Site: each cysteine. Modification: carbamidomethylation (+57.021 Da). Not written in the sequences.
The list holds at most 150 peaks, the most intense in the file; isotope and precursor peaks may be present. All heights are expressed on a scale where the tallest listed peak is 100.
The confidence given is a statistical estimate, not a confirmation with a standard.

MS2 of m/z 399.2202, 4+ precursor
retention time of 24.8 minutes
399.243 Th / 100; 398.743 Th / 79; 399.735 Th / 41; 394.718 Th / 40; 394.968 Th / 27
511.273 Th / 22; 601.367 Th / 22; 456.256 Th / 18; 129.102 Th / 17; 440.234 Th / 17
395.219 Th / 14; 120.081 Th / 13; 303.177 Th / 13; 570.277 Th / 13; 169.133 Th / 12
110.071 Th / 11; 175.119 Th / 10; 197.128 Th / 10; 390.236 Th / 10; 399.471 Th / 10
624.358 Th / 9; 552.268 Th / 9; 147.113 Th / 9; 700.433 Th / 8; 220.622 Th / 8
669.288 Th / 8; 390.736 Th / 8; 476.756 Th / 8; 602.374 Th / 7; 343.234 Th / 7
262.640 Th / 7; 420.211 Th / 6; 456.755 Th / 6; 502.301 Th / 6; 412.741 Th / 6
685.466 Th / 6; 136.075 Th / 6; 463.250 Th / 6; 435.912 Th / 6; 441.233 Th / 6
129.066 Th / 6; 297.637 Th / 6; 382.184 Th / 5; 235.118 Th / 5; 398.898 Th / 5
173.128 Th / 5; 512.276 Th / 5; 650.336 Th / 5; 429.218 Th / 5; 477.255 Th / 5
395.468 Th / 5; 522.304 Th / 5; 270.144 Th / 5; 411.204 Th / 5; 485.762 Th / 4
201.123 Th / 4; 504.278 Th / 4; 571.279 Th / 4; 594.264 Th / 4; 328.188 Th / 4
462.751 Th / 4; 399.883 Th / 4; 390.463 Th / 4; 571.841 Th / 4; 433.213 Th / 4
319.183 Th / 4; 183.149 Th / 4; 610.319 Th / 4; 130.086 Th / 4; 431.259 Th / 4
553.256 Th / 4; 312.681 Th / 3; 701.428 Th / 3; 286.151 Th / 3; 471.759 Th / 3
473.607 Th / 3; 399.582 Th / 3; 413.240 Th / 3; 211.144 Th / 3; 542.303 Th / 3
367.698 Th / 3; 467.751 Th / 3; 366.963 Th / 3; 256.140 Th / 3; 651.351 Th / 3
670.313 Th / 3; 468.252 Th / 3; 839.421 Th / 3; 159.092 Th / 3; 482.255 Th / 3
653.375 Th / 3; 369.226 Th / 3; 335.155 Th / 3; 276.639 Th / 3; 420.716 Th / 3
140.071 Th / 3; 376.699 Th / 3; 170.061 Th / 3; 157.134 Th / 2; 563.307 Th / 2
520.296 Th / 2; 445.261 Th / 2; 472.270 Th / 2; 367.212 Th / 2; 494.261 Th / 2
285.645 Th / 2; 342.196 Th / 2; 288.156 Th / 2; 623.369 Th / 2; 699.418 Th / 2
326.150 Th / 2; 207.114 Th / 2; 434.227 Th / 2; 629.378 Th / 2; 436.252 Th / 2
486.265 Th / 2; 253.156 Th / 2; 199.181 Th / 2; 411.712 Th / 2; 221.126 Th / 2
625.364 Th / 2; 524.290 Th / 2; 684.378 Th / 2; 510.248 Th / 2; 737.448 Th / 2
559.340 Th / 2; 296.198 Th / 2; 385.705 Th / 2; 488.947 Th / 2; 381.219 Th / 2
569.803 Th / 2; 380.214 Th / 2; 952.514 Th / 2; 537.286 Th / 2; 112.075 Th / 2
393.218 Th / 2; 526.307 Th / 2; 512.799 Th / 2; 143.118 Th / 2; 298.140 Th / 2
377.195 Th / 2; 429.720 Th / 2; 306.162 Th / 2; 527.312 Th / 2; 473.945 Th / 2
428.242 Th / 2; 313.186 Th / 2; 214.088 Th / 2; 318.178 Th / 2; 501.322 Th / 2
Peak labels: 175.12 y1 +R, 303.18 y2 +Q, 440.23 y3 +H, 220.62 y3++, 511.27 y4 +A, 256.14 y4++, 624.36 y5 +I, 312.68 y5++, 737.45 y6 +L, 369.23 y6++, 412.74 y7++ +S, 456.26 y8++ +S, 512.80 y9++ +I, 342.20 y9+++, 488.95 y12+++ +FRH, 366.96 y12++++, 433.21 b3 +EFR, 570.28 b4 +H, 285.65 b4++, 385.71 b6++ +IS, 429.22 b7++ +S, 485.76 b8++ +L, 542.30 b9++ +I, 286.15 y2-NH3, 504.28 y9-NH3++, 552.27 b4-H2O, 553.26 b4-NH3, 276.64 b4-H2O++, 376.70 b6-H2O++, 839.42 b7-H2O, 420.21 b7-H2O++, 952.51 b8-H2O, 476.76 b8-H2O++, 394.72 precursor-H2O++++, 394.97 precursor-NH3++++, 173.13 internal-IS-CO, 201.12 internal-IS, 270.14 internal-ISS-H2O, 288.16 internal-ISS, 441.23 internal-FRH, 110.07 immonium H, 120.08 immonium F, 221.13 y3++ 13C, 313.19 y5++ 13C, 367.21 y12++++ 13C, 395.22 precursor-NH3++++ 13C, 395.47 precursor-NH3++++ 13C2, 413.24 y7++ 13C, 420.72 b7-H2O++ 13C, 429.72 b7++ 13C, 456.76 y8++ 13C, 477.26 b8-H2O++ 13C, 486.27 b8++ 13C, 512.28 y4 13C, 571.28 b4 13C, 625.36 y5 13C
Matches:
#1 EFRHISSLIAHQR (prob. 99%)
Modified residues: none; Chemical formula: C70H112N24O19; Monoisotopic mass: 1592.8536 Da; Backbone bonds with an ion: 11 of 12; Precursor neutral mass: 1592.852 Da

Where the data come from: Sample conditions: run type: standard. Tandem mass spectra were obtained by HCD. The peptides are synthetic standards.